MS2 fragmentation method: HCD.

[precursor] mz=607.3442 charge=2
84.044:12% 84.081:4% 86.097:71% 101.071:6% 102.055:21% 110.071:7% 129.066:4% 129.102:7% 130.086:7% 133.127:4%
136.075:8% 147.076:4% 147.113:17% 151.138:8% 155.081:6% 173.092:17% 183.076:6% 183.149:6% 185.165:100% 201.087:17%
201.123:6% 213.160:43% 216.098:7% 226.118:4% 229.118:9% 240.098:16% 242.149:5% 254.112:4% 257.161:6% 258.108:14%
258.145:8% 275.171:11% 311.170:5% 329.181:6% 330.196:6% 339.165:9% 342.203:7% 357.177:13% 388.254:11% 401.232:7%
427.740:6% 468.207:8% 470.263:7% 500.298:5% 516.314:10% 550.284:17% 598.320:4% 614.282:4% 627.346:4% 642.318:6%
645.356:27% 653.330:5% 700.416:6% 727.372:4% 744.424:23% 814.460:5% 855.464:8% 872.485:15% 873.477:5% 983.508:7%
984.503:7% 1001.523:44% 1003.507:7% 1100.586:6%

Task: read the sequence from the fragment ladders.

The precursor's neutral mass is 1212.674 Da, given m/z 607.3442 and charge 2+.

The y ions, taken from the C-terminus, build up from water plus a proton (19.018):
y1 147.113: +128.095 = K
y2 275.171: +128.058 = Q
y3 388.254: +113.083 = L/I
y4 516.314: +128.060 = Q
y5 645.356: +129.042 = E
y6 744.424: +99.068 = V
y7 872.485: +128.061 = Q
y8 1001.523: +129.038 = E
y9 1100.586: +99.063 = V
Whole peptide (MH+) minus the last y ion: 113.10 = L/I

b ladder, starting at 1.007 for a proton, read from the N-terminus:
b2 213.160: +212.153 = perhaps L/I + V (order unknown)
b3 342.203: +129.043 = E
b4 470.263: +128.060 = Q

Matched to LVEQVEQIQK, 1212.671 Da calc. The ladders do not distinguish L from I.

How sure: 99%
Peak labels: 147.113 = y1 | 275.171 = y2 | 388.254 = y3 | 516.314 = y4 | 645.356 = y5 | 744.424 = y6 | 872.485 = y7 | 1001.523 = y8 | 1100.586 = y9 | 213.160 = b2 | 342.203 = b3 | 470.263 = b4 | 129.102 = y1-H2O | 130.086 = y1-NH3 | 257.161 = y2-H2O | 258.145 = y2-NH3 | 627.346 = y5-H2O | 855.464 = y7-NH3 | 427.740 = y7-H2O^2 | 983.508 = y8-H2O | 984.503 = y8-NH3 | 185.165 = a2 | 201.123 = VE-CO internal | 229.118 = VE internal | 240.098 = EQ-H2O internal | 242.149 = QI internal | 258.108 = EQ internal | 339.165 = VEQ-H2O internal | 357.177 = VEQ internal | 84.044 = imm E-H2O | 84.081 = imm K-NH3 | 86.097 = imm L/I | 101.071 = imm Q | 102.055 = imm E